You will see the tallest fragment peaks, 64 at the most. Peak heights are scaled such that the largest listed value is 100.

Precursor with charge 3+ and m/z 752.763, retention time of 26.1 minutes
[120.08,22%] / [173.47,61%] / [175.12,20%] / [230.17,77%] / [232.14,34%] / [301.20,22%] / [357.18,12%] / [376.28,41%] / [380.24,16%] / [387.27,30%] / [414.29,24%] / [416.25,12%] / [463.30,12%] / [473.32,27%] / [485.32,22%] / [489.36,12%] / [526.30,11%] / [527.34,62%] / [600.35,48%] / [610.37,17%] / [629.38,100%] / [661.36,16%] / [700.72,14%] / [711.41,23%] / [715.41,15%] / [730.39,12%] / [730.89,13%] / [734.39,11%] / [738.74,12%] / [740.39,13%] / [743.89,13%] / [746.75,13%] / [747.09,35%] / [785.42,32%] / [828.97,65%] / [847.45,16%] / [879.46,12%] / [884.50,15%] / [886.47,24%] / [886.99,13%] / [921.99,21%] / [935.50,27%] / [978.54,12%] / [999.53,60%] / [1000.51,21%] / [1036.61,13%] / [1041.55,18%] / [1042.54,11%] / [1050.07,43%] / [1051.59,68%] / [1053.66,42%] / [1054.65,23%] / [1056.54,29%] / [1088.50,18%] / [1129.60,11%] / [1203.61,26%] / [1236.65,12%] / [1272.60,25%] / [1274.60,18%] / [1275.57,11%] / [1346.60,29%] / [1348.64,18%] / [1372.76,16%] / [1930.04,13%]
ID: [TMT6plex]-AIAN[Deamidated]GQVDGFPPK[TMT6plex]DVLR
Chance of being right: 0.99
Competing matches: none found
Formula: C96[13C]8H168N24[15N]2O29
Explained intensity: 52%
Bond coverage: 11 of 16
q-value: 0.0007
From protein: Elongation factor 3 (CHLRE_04g222700v5, A8ISZ1)
Organism: Chlamydomonas reinhardtii
Precursor neutral mass: 2255.267 Da
Order not fixed by the main ion series: G5-Q6, P11-D14, V15-L16
Ions assigned: [(629.38, "y9²⁺"), (230.17, "intact tag"), (828.97, "y13²⁺"), (527.34, "y7²⁺"), (999.53, "b8"), (600.35, "b4"), (1053.66, "y7"), (747.09, "precursor-NH3³⁺"), (785.42, "b6"), (387.27, "y3"), (1056.54, "b9"), (935.50, "b14²⁺"), (1203.61, "b10"), (414.29, "b2"), (886.47, "y14²⁺"), (120.08, "Imm-F"), (485.32, "b3"), (301.20, "b1"), (921.99, "y15²⁺"), (175.12, "y1"), (1372.76, "y10"), (884.50, "b7"), (1036.61, "y7-NH3"), (746.75, "precursor-H2O³⁺"), (978.54, "y16²⁺")]

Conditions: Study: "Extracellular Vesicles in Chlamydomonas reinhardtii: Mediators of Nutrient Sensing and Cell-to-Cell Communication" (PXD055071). The sample comes from Chlamydomonas reinhardtii. Conditions of this sample: material: extracellular vesicles from culture medium. Proteins were proteolysed with trypsin. Recorded with HCD fragmentation (instrument: Orbitrap Fusion).